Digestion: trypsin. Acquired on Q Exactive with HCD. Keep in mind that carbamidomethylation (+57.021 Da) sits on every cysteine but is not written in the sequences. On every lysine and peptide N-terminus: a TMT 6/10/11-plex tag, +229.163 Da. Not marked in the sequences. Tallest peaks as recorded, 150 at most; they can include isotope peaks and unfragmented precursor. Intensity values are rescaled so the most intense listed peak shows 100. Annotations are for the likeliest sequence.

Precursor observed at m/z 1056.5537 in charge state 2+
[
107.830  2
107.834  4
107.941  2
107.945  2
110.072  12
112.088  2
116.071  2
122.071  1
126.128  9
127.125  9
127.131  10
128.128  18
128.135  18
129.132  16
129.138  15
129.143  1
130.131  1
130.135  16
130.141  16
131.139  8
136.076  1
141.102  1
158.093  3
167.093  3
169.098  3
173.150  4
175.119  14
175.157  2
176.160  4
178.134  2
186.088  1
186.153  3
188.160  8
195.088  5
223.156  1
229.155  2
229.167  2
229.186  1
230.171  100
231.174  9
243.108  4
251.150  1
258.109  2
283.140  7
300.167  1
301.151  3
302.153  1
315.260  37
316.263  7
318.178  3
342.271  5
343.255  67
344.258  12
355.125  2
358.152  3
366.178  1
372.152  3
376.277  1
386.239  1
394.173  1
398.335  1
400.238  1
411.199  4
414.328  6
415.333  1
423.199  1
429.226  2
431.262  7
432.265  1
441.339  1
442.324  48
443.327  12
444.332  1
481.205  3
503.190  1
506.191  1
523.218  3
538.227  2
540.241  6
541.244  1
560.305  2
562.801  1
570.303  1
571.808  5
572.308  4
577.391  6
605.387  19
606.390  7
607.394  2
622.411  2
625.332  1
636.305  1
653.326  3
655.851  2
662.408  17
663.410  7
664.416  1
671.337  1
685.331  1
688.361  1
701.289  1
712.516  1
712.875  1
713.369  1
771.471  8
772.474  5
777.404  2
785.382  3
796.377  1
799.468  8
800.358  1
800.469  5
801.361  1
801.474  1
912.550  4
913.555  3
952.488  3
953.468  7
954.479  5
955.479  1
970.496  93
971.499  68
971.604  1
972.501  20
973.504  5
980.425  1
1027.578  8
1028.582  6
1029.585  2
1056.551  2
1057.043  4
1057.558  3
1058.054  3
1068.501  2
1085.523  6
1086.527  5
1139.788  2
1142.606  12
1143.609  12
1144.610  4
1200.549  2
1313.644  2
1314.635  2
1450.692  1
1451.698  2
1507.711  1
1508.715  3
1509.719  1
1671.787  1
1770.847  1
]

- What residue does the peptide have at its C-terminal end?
  Arginine (R)

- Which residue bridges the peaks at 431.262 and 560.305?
  The gap comes to 129.043. The residue that fits is glutamate (E), residue mass 129.043.

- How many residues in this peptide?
  The peptide is 16 residues long.

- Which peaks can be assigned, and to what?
  imm(H) = 110.072, imm(R-17) = 112.088, reporter ion = 126.128, reporter ion = 127.125, reporter ion = 127.131, reporter ion = 128.128, reporter ion = 128.135, reporter ion = 129.132, reporter ion = 129.138, reporter ion = 129.143, reporter ion = 130.131, reporter ion = 130.135, reporter ion = 130.141, reporter ion = 131.139, imm(Y) = 136.076, PA-28 internal = 141.102, y1-17 = 158.093, GH-28 internal = 167.093, PA internal = 169.098, y1 = 175.119, AN internal = 186.088, GH internal = 195.088, HL-28 internal = 223.156, tag ion = 230.171, tag ion 13C = 231.174, NQ internal = 243.108, HL internal = 251.150, QE internal = 258.109, PAN internal = 283.140, y2-18 = 300.167, y2-17 = 301.151, y2-17 13C = 302.153, a1 = 315.260, a1 13C = 316.263, y2 = 318.178, b1 = 343.255, b1 13C = 344.258, YGH internal = 358.152, HLD internal = 366.178, NQE internal = 372.152, PANQ internal = 411.199, a2 = 414.328, a2 13C = 415.333, GHLD internal = 423.199, y3 = 431.262, y3 13C = 432.265, b2 = 442.324, b2 13C = 443.327, b2 13C2 = 444.332, HLDD internal = 481.205, PANQE internal = 540.241, PANQE internal 13C = 541.244, y4 = 560.305, b8-18^2 = 562.801, b8^2 = 571.808, b8^2 13C = 572.308, a3 = 577.391, b3 = 605.387, b3 13C = 606.390, b3 13C2 = 607.394, PANQEI internal = 653.326, b10^2 = 655.851, b4 = 662.408, b4 13C = 663.410, b4 13C2 = 664.416, y5-17 = 671.337, y5 = 688.361, b11^2 = 712.875, a5 = 771.471, a5 13C = 772.474, y6-17 = 785.382, b5 = 799.468, b5 13C = 800.469, b5 13C2 = 801.474, b6 = 912.550, b6 13C = 913.555, y8-18 = 952.488, y8-17 = 953.468, y8-17 13C = 954.479, y8-17 13C2 = 955.479, y8 = 970.496, y8 13C = 971.499, y8 13C2 = 972.501, y8 13C3 = 973.504, b7 = 1027.578, b7 13C = 1028.582, b7 13C2 = 1029.585, precursor^2 = 1056.551, precursor^2 13C = 1057.043, y9-17 = 1068.501, y9 = 1085.523, y9 13C = 1086.527, b8 = 1142.606, b8 13C = 1143.609, b8 13C2 = 1144.610, y10 = 1200.549, y11 = 1313.644, y12 = 1450.692, y12 13C = 1451.698, y13 = 1507.711

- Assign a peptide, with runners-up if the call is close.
  IVYGHLDDPANQEIE(me)R
Confidence in the match: strong
Also possible: nothing close